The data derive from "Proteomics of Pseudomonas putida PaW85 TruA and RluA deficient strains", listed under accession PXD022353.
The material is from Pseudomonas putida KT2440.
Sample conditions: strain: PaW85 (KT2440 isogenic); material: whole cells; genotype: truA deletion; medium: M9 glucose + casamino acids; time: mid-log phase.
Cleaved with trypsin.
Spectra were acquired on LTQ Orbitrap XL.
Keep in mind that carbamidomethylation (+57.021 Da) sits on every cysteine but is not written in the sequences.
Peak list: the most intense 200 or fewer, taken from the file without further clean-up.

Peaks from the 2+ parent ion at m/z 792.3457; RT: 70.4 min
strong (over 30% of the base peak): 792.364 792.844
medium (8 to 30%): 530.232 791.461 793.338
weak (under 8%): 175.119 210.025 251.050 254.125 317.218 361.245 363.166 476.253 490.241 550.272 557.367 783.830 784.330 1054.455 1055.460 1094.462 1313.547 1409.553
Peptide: NRSGDGTYNEWER
Assignment confidence: 90%
Runners-up: none found
PTMs: none
Formula: C65H94N22O25
Error: +0.5 ppm
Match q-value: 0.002
Taxon: Pseudomonas putida
Precursor neutral mass: 1582.677 Da
Order not fixed by the main ion series: N1-R2, S3-D5, G6-E10, W11-E12
What each peak is:
175.12 → y1
490.24 → y3
1054.46 → y8
1313.55 → y11
530.23 → b5
1094.46 → b10
1409.55 → b12
254.13 → b2-NH3
783.83 → precursor-NH3++
784.33 → precursor-NH3++ 13C
1055.46 → y8 13C